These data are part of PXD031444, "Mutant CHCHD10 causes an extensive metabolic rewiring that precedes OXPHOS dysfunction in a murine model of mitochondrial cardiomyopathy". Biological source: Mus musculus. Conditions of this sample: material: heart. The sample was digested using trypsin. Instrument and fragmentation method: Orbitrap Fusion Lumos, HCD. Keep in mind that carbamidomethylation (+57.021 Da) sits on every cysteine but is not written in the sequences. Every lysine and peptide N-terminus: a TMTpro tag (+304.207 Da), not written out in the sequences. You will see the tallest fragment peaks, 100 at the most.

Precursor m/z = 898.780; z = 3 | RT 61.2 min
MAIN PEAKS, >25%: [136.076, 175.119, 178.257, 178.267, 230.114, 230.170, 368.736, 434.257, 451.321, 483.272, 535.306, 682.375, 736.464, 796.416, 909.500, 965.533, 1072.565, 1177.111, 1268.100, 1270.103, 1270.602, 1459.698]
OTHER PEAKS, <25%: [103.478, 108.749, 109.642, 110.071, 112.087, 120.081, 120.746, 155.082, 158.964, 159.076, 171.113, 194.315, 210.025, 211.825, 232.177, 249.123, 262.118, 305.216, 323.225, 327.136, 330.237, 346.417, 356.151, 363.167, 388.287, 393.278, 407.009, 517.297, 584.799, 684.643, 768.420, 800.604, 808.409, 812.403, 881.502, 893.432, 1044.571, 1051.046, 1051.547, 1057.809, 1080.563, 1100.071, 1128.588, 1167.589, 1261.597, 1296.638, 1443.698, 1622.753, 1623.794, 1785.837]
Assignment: ETFNLYYYESDNDKER [99%]
PTMs: only the fixed ones | Monoisotopic mass: 2693.3106 Da | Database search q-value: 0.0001 | Protein: Ephrin type-A receptor 4 (Epha4, Q03137) | Residues: 120-135 | Organism: Mus musculus | Precursor neutral mass: 2693.318 Da
Peak identities: {"y1": 175.119, "y3": 736.464, "y3 2+": 368.736, "y5": 965.533, "y5 2+": 483.272, "y6": 1080.563, "y7": 1167.589, "y8": 1296.638, "y9": 1459.698, "y10": 1622.753, "y11": 1785.837, "b1": 434.257, "b2": 535.306, "b3": 682.375, "b4": 796.416, "b5": 909.500, "b6": 1072.565, "b2-H2O": 517.297, "a4": 768.420, "a5": 881.502, "a6": 1044.571, "int TF": 249.123, "int FN": 262.118, "int YY": 327.136, "int TFN": 363.167, "Imm-R-NH3": 112.087, "Imm-F": 120.081, "Imm-Y": 136.076, "intact tag": 305.216}